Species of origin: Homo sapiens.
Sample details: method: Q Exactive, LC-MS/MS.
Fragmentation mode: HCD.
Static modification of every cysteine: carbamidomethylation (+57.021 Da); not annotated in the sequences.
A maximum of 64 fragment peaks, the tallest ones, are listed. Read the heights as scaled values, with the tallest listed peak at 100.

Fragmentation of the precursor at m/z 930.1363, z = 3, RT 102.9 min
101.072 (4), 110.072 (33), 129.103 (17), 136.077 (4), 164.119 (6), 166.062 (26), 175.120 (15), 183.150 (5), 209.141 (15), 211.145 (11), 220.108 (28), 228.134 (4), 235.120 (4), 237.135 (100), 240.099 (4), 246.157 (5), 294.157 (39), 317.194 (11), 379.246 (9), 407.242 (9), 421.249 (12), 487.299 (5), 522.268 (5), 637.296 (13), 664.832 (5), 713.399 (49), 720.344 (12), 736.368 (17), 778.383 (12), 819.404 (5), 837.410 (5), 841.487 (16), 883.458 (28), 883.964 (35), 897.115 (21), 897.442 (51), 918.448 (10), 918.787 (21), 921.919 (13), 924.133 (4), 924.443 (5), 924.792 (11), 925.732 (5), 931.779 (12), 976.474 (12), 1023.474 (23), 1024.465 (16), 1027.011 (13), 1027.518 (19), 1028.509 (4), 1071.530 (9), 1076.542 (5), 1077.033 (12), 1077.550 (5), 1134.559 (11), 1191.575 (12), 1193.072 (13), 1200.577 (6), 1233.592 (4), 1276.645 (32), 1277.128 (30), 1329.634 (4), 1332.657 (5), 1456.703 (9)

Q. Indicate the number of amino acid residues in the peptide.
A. A total of 26 residues.

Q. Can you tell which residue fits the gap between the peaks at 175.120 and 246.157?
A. That is a gap of 71.037, so it matches alanine (A) (residue mass 71.037).

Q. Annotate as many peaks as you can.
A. 175.120 [y1] | 246.157 [y2] | 317.194 [y3] | 487.299 [y5] | 713.399 [y7] | 841.487 [y8] | 421.249 [y8 2+] | 1071.530 [y10] | 1200.577 [y11] | 664.832 [y12 2+] | 1456.703 [y13] | 778.383 [y14 2+] | 883.458 [y16 2+] | 976.474 [y18 2+] | 1027.011 [y19 2+] | 1076.542 [y20 2+] | 1191.575 [y22 2+] | 1276.645 [y24 2+] | 237.135 [b2] | 294.157 [b3] | 407.242 [b4] | 522.268 [b5] | 637.296 [b6] | 736.368 [b7] | 837.410 [b8] | 1023.474 [b10] | 1233.592 [b12] | 1332.657 [b13] | 720.344 [y13-NH3 2+] | 819.404 [b8-H2O] | 209.141 [a2] | 379.246 [a4] | 924.133 [p-H2O 3+] | 924.443 [p-NH3 3+] | 183.150 [int(PL-CO)] | 211.145 [int(PL)] | 228.134 [int(VQ)] | 101.072 [imm Q] | 110.072 [imm H] | 883.964 [y16 2+ 13C] | 1027.518 [y19 2+ 13C]

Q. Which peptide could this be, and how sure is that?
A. VHGIDDVTGEPLVQQEDDKPEAVAAR, 99%

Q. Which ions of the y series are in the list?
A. y1, y2, y3, y5, y7, y8, y10, y11, y12, y13, y14, y16, y18, y19, y20, y22 and y24.

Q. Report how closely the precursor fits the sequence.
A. The theoretical value, m/z 930.1298, yields a relative error of +7.0 ppm.

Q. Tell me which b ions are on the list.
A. b2, b3, b4, b5, b6, b7, b8, b10, b12 and b13.